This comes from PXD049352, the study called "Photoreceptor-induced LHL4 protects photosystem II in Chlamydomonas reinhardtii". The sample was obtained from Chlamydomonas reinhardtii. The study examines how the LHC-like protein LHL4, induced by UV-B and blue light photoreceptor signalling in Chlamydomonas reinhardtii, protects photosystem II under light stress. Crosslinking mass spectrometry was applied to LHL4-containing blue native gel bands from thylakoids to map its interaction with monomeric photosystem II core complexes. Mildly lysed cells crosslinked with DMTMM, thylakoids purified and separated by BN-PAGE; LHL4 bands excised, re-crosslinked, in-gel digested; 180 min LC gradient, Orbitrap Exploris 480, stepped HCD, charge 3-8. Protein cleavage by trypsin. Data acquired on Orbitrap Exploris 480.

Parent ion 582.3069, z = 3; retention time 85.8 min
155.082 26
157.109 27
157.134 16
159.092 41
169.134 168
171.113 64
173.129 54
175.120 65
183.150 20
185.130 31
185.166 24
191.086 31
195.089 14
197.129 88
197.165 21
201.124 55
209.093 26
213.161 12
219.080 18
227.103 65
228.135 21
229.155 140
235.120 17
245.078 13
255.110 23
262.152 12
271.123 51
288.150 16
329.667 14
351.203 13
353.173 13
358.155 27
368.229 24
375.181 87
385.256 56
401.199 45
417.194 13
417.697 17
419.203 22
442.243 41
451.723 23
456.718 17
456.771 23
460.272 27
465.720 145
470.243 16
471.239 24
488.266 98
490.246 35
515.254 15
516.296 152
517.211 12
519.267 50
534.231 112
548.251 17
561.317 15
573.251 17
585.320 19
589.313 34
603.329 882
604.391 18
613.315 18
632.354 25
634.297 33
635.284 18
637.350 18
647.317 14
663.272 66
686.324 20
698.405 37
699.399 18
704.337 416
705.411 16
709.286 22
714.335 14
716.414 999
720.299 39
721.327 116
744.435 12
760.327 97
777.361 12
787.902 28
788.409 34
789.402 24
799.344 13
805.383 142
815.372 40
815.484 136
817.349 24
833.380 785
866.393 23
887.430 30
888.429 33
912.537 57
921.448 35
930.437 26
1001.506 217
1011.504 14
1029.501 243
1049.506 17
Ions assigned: y(2) 229.16, y(3) 385.26, y(4) 516.30, y(5) 603.33, y(6) 716.41, y(7) 815.48, y(8) 912.54, y(8)++ 456.77, y(13)++ 787.90, b(2) 171.11, b(4) 442.24, b(5) 589.31, b(6) 704.34, b(7) 833.38, b(7)++ 417.19, b(8) 930.44, b(8)++ 465.72, b(9) 1029.50, b(9)++ 515.25, y(3)-NH3 368.23, y(5)-H2O 585.32, y(6)-H2O 698.41, b(6)-H2O 686.32, b(7)-H2O 815.37, b(8)-H2O++ 456.72, a(5) 561.32, a(7) 805.38, a(9) 1001.51, internal PV-CO 169.13, internal LS-CO 173.13, internal VL-CO 185.17, internal SM-CO 191.09, internal PV 197.13, internal LS 201.12, internal EP-H2O 209.09, internal VL 213.16, internal SM 219.08, internal EP 227.10, internal DE 245.08, internal MR 288.15, internal SMR 375.18, internal DRF 419.20, internal LSMR 488.27, internal DRFD 534.23, internal RFDE 548.25, y(13)++ M+1 788.41
Best match: GIDRFDEPVLSMRPL
Est. probability: 99%
Lower-ranked matches: none
Molecular formula: C77H125N21O23S; Monoisotopic mass: 1743.8978 Da; Precursor error: +0.6 ppm; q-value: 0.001; Protein: Photosystem II CP43 reaction center protein (psbC, P10898); Position in protein: 446-460; Peptide ends: one end was not made by the enzyme; Residues whose order the peaks leave open: G1-I2, D3-R4, P14-L15